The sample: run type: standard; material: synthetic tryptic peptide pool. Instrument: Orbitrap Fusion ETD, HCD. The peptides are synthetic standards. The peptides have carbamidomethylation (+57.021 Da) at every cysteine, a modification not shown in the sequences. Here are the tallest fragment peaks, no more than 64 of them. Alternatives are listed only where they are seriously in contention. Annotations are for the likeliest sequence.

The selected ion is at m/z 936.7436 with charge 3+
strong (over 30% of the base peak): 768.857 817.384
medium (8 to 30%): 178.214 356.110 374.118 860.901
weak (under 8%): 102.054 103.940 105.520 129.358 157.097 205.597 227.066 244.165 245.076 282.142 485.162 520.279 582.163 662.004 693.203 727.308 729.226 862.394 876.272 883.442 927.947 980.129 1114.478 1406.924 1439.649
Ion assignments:
817.384 → y15^2+
768.857 → y14^2+
374.118 → b3
860.901 → y16^2+
356.110 → b3-18
245.076 → b2
1114.478 → y10
1439.649 → y13
876.272 → b7
729.226 → b6-18
282.142 → int SPP
227.066 → b2-18
244.165 → y2
520.279 → int PPPVE
102.054 → a1
ID: EDEEDEEIVSPPPVESEAAQSCHPK
Confidence: fairly high
Error: +0.4 ppm; Explained intensity: 76%; Measured neutral mass: 2807.209 Da; Stretches of unproven order: E1-D2, E4-E7, I8-V9, P13-E15, S16-H23, P24-K25